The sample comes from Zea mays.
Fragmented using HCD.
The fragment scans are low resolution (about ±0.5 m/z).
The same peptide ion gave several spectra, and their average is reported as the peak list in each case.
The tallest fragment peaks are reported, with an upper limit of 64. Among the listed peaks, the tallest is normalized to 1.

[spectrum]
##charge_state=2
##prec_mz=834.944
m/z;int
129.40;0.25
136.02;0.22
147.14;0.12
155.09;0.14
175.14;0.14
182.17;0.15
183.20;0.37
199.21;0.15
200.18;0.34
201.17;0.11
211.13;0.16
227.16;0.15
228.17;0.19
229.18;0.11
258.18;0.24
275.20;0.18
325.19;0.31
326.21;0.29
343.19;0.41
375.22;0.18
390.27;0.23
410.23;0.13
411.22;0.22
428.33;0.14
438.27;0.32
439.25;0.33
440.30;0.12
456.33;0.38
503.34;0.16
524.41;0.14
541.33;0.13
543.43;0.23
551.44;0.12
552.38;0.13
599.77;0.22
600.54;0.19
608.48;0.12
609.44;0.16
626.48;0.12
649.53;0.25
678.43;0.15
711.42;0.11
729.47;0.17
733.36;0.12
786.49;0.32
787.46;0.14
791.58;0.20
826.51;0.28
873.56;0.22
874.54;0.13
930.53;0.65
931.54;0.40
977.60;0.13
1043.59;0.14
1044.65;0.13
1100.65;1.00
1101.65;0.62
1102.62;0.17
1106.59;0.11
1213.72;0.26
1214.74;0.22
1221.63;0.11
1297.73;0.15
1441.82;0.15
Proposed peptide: QVDLIGLGSGPELDQK (confident, 99%)
Modified residues: none
Formula: C72H121N19O26
Calculated mass: 1667.8730 Da
Bond coverage: 13 of 15
Ion assignments: 1100.65 = y11 | 930.53 = y9 | 1101.65 = y11 isotope | 343.19 = b3 | 931.54 = y9 isotope | 456.33 = b4 | 200.18 = a2 | 439.25 = b4-NH3 | 438.27 = b4-H2O | 786.49 = y7 | 325.19 = b3-H2O | 1213.72 = y12 | 258.18 = y2-NH3 | 390.27 = y3 | 873.56 = y8 | 1214.74 = y12 isotope | 228.17 = b2 | 275.20 = y2 | 729.47 = y6 | 503.34 = y4 | 211.13 = b2-NH3 | 609.44 = b6-NH3 | 1441.82 = y14 | 787.46 = y7 isotope | 1043.59 = y10 | 428.33 = a4 | 552.38 = b5-NH3 | 874.54 = y8 isotope | 541.33 = a5 | 608.48 = b6-H2O | 626.48 = b6 | 551.44 = b5-H2O | 440.30 = b4-NH3 isotope | 147.14 = y1 | 711.42 = y6-H2O or a7